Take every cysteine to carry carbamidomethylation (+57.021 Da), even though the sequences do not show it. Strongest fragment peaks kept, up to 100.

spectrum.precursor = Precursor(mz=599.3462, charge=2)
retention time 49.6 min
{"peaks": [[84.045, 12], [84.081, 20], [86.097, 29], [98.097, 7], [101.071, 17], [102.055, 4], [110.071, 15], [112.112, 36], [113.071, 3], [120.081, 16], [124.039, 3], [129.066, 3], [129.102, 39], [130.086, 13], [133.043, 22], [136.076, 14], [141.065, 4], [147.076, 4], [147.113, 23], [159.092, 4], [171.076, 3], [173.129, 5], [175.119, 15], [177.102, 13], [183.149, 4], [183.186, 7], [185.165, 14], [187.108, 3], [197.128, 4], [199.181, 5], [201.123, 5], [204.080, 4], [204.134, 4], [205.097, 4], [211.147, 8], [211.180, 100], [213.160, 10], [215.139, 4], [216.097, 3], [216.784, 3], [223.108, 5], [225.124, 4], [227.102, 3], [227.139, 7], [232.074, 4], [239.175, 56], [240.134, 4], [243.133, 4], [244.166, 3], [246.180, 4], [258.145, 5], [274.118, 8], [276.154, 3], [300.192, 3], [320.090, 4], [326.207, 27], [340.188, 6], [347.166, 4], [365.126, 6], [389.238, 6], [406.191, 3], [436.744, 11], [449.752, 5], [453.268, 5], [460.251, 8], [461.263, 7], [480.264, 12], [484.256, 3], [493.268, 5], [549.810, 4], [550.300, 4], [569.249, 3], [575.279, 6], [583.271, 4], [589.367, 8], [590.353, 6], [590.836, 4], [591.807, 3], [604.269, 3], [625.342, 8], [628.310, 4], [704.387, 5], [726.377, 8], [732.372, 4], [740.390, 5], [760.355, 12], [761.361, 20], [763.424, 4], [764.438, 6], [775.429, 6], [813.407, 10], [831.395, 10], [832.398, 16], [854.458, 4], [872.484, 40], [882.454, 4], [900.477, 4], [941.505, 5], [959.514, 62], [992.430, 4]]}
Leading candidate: [Delta:H(2)C(2)]-VLSPADKTNVK
Estimated confidence: weak, 50%
Identified fragments: y1 at 147.113, y2 at 246.180, y5 at 589.367, y6 at 704.387, y7 at 775.429, y8 at 872.484, y8++ at 436.744, y9 at 959.514, y9++ at 480.264, b2 at 239.175, b3 at 326.207, y1-H2O at 129.102, y1-NH3 at 130.086, y9-H2O at 941.505, a1 at 98.097, a2 at 211.180, parent-NH3++ at 590.836, internal LS-CO at 173.129, internal LS at 201.123, internal TN at 216.097, K-NH3 immonium at 84.081, L/I immonium at 86.097

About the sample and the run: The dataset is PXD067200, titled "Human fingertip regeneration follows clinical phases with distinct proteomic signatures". The material is from Homo sapiens. The sample: material: wound fluid; clinical group: fingertip amputation wound; treatment: silicone finger cap. The protein sample was treated with trypsin for digestion. The spectra were recorded on Q Exactive HF.